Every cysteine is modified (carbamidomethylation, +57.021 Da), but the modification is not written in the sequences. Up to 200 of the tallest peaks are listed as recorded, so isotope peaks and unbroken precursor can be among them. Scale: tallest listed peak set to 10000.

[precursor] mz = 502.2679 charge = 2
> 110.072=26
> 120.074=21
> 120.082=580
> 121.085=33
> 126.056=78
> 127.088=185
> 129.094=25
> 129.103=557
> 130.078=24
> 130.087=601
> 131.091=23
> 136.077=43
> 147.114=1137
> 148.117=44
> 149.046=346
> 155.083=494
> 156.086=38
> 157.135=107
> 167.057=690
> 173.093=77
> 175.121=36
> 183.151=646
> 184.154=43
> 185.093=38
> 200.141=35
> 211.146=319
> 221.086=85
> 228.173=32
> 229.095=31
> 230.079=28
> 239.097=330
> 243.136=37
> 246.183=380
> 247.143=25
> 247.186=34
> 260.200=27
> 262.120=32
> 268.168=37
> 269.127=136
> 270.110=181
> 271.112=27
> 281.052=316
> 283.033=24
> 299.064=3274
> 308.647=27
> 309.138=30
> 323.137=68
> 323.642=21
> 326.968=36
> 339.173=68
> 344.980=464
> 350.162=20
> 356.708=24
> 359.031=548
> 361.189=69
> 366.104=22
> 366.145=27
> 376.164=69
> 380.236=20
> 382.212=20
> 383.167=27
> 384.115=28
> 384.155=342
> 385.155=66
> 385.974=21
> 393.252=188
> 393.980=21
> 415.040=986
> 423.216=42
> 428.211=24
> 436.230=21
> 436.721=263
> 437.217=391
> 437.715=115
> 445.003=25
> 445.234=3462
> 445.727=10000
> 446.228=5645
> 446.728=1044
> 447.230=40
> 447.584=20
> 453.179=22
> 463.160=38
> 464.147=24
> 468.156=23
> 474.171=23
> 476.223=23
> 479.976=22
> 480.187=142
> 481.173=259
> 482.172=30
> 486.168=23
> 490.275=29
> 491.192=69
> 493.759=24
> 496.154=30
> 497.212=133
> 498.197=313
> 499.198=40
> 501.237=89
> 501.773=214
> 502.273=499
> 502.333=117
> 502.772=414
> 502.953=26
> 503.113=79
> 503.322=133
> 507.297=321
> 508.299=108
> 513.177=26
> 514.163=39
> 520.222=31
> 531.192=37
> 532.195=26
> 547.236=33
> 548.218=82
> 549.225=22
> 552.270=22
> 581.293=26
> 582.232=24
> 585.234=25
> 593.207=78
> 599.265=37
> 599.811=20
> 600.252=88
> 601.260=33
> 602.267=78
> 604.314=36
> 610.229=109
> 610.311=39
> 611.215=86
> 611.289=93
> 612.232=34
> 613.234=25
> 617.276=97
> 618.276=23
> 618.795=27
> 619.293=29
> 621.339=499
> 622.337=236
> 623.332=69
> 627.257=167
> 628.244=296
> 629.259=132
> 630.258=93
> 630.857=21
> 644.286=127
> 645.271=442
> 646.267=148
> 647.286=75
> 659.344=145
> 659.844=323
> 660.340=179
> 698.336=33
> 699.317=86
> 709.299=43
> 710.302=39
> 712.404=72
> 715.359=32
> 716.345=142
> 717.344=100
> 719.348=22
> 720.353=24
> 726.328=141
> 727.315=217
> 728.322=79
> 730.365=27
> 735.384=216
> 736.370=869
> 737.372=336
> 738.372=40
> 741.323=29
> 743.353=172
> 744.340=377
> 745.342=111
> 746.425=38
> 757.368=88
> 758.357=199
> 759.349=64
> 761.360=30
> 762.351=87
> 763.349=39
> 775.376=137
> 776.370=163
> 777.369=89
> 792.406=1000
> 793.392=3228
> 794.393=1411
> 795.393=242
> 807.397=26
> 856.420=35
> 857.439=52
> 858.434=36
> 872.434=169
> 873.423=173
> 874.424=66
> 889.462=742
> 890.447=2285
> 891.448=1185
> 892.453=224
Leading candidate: IPGN(deam)NNFVK
Certainty: very likely, 95%
PTMs: deamidation on N4
Molecular formula: C45H70N12O14
Mass error: +7.8 ppm
Backbone bonds with an ion: 8 of 8
Precursor neutral mass: 1002.521 Da
Assignments: imm. F at 120.08, imm. F iso1 at 121.09, PG-CO internal at 127.09, y_1-H2O at 129.10, y_1-NH3 at 130.09, y_1-NH3 iso1 at 131.09, y_1 at 147.11, y_1 iso1 at 148.12, PG internal at 155.08, PG internal iso1 at 156.09, a_2 at 183.15, a_2 iso1 at 184.15, b_2 at 211.15, y_2-H2O at 228.17, NN internal at 229.10, N(deam)N internal at 230.08, y_2 at 246.18, y_2 iso1 at 247.19, NF internal at 262.12, b_3 at 268.17, PGN(deam) internal at 270.11, PGN(deam) internal iso1 at 271.11, NFV internal at 361.19, NNF internal at 376.16, PGN(deam)N internal at 384.16, PGN(deam)N internal iso1 at 385.16, y_3 at 393.25, y_8-NH3++ at 437.22, y_8-NH3++ iso1 at 437.72, y_8++ at 445.73, y_8++ iso1 at 446.23, y_8++ iso2 at 446.73, y_8++ iso3 at 447.23, y_4-NH3 at 490.28, N(deam)NNF internal at 491.19, precursor-NH3++ at 493.76, PGN(deam)NN internal at 498.20, PGN(deam)NN internal iso1 at 499.20, y_4 at 507.30, y_4 iso1 at 508.30, y_5-NH3 at 604.31, b_6 at 611.29, y_5 at 621.34, y_5 iso1 at 622.34, PGN(deam)NNF internal at 645.27, y_6-NH3 at 719.35, y_6 at 736.37, y_6 iso1 at 737.37, y_6 iso2 at 738.37, b_7-NH3 at 741.32, b_7 at 758.36, y_7-NH3 at 776.37, y_7-NH3 iso1 at 777.37, y_7 at 793.39, y_7 iso1 at 794.39, y_7 iso2 at 795.39, y_8-NH3 at 873.42, y_8-NH3 iso1 at 874.42, y_8 at 890.45, y_8 iso1 at 891.45, y_8 iso2 at 892.45

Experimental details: Taxonomy: Homo sapiens. Cleavage enzyme: trypsin. Fragmented using HCD.